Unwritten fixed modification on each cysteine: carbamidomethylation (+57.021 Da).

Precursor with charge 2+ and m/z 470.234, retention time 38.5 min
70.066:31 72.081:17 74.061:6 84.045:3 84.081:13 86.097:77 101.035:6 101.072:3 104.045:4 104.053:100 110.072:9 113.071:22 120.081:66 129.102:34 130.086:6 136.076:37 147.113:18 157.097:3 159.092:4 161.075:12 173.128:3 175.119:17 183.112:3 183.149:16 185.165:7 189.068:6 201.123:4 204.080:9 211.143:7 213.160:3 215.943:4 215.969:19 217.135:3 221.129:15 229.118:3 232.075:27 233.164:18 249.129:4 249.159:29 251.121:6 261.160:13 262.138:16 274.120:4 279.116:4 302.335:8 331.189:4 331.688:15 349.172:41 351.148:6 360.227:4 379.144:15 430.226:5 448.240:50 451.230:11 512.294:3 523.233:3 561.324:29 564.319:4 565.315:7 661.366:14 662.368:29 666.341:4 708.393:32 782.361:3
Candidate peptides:
1. [Carbamyl]-GMFIVSDK (90%)
PTMs: carbamylation on the N-terminus
Formula: C41H66N10O13S
Theoretical neutral mass: 938.4532 Da
Share of listed intensity explained: 62%
Cleavages seen: 7 of 7
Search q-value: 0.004
Source protein: Peroxiredoxin / Thioredoxin peroxidase (QR46_0018, A0A132P0L8)
Organism: Giardia duodenalis
Neutral mass: 938.453 Da
Fragment matches: {"147.113": "y_1 +K", "262.138": "y_2 +D", "349.172": "y_3 +S", "448.240": "y_4 +V", "561.324": "y_5 +I", "708.393": "y_6 +F", "101.035": "b_1 +[Carbamyl]-G", "232.075": "b_2 +M", "379.144": "b_3 +F", "129.102": "y_1-H2O", "130.086": "y_1-NH3", "430.226": "y_4-H2O", "204.080": "a_2", "351.148": "a_3", "185.165": "internal-IV-CO", "213.160": "internal-IV", "233.164": "internal-FI-CO", "251.121": "internal-MF-CO", "261.160": "internal-FI", "279.116": "internal-MF", "360.227": "internal-FIV", "72.081": "V immonium", "84.081": "K-NH3 immonium", "86.097": "L/I immonium", "104.053": "M immonium", "120.081": "F immonium"}

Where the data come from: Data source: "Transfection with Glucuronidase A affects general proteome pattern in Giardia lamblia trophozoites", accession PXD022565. Sample origin: Giardia duodenalis assemblage B. Conditions of this sample: strain: WBC6; material: trophozoites; genotype: wild type (untransfected); medium: modified TYI-S-33. Cleaved with trypsin. Note that the data were acquired on Q Exactive HF with HCD fragmentation.